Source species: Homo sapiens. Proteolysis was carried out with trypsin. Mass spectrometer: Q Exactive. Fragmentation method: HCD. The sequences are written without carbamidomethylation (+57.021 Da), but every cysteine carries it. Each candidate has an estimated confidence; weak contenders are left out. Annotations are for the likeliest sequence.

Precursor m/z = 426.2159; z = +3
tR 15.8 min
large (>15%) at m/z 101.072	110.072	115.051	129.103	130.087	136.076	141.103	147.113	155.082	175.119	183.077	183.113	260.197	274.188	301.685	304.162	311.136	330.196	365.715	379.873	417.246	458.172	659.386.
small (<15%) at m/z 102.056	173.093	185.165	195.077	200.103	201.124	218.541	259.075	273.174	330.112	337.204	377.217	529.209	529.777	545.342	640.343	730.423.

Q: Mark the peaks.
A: 101.07 = imm Q | 102.06 = a1 | 173.09 = a2 | 175.12 = y1 | 183.08 = b2-18 | 200.10 = internal-AQ | 304.16 = y2 | 311.14 = b3-18 | 330.20 = y4(2+) | 365.72 = y5(2+) | 417.25 = y3 | 458.17 = b4-18 | 529.21 = b5-18 | 529.78 = y8-18(2+) | 659.39 = y4 | 730.42 = y5

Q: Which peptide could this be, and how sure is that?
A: EAQM[+15.9949]AAK[+114.0429]LER
Estimated probability: 99%
Alternatives: nothing close

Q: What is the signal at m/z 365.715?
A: m/z 365.715 is assigned as y5(2+), that is, the last 5 residues (AKLER), charge 2+.

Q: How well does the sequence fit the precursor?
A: A theoretical m/z of 426.2153 puts the error at +1.4 ppm.

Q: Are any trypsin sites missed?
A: The peptide contains none.

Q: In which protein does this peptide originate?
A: Stathmin (STMN1, P16949), residues 113 to 122.